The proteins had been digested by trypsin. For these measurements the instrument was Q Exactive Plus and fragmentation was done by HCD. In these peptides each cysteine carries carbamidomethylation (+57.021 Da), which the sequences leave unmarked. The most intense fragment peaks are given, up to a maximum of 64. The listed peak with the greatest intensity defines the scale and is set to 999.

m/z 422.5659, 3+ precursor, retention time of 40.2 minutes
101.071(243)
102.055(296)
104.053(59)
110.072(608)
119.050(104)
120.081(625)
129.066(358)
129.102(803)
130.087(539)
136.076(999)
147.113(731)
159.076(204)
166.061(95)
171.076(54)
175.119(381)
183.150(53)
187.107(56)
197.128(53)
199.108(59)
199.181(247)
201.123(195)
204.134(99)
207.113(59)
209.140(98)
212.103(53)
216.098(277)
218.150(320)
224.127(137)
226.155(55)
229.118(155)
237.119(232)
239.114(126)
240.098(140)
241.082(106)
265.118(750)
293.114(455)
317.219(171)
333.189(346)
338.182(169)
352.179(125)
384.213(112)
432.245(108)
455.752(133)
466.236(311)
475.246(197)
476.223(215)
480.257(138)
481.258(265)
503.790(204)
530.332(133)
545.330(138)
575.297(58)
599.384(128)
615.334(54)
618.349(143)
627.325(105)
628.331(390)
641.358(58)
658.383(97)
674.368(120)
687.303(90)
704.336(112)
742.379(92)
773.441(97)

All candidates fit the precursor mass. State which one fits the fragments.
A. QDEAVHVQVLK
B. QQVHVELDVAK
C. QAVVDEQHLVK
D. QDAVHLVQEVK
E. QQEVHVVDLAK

QQVHVELDVAK, labeled B. The number of matched b and y ions is 1 for A, 9 for B, 1 for C, 1 for D and 3 for E.

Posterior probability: 99%
Interpreted peaks:
- y1, 147.113
- y2, 218.150
- y3, 317.219
- y4, 432.245
- y5, 545.330
- y6, 674.368
- y7, 773.441
- y8^2, 455.752
- b8^2, 475.246
- y1-18, 129.102
- y1-17, 130.087
- y2-17, 201.123
- b2-18, 239.114
- b2-17, 240.098
- b3-18, 338.182
- b4-17, 476.223
- b5-17, 575.297
- b6-17, 704.336
- b6-18^2, 352.179
- b8-18^2, 466.236
- a1, 101.071
- Imm-E, 102.055
- Imm-H, 110.072